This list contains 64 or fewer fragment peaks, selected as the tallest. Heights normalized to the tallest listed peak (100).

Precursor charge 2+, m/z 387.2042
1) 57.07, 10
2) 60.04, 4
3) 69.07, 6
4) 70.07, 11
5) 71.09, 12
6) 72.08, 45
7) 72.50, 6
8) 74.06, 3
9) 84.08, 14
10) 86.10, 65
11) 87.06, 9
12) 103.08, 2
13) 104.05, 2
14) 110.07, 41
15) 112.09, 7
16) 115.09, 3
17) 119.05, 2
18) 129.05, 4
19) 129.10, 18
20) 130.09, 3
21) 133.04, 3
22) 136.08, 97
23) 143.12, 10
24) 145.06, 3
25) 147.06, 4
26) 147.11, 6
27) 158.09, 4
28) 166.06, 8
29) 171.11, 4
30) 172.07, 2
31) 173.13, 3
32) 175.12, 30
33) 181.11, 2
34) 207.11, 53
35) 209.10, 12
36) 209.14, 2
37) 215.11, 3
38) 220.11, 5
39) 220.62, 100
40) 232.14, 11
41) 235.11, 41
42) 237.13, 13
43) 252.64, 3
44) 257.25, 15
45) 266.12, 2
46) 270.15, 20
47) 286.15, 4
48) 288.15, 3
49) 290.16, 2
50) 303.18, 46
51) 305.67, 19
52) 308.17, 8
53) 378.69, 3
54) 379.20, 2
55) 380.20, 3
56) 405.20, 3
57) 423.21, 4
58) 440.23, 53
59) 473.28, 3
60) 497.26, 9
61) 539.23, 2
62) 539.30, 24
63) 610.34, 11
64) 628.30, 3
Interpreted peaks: 175.12 is y1 +R | 232.14 is y2 +G | 303.18 is y3 +A | 440.23 is y4 +H | 220.62 is y4++ | 539.30 is y5 +V | 270.15 is y5++ | 610.34 is y6 +A | 305.67 is y6++ | 235.11 is b2 +YA | 158.09 is y1-NH3 | 215.11 is y2-NH3 | 286.15 is y3-NH3 | 423.21 is y4-NH3 | 207.11 is a2 | 378.69 is prec-NH3++ | 143.12 is int(AV-CO) | 171.11 is int(AV) | 181.11 is int(HA-CO) | 209.10 is int(HA) | 209.14 is int(VH-CO) | 237.13 is int(VH) | 266.12 is int(HAG) | 308.17 is int(AVH) | 72.08 is Imm-V | 110.07 is Imm-H | 112.09 is Imm-R-NH3 | 136.08 is Imm-Y
First choice: YAVHAGR
Est. probability: 99%
Other possibilities: none close
Mods: none; Calculated monoisotopic mass: 772.3980 Da; Bonds covered: 6 of 6; Species: Nitrospira moscoviensis; Precursor neutral mass: 772.394 Da; Order taken from the database: none

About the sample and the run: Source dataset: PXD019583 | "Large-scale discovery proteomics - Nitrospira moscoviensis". This one is from Nitrospira moscoviensis. The digestion used trypsin. Spectra were acquired on Q Exactive.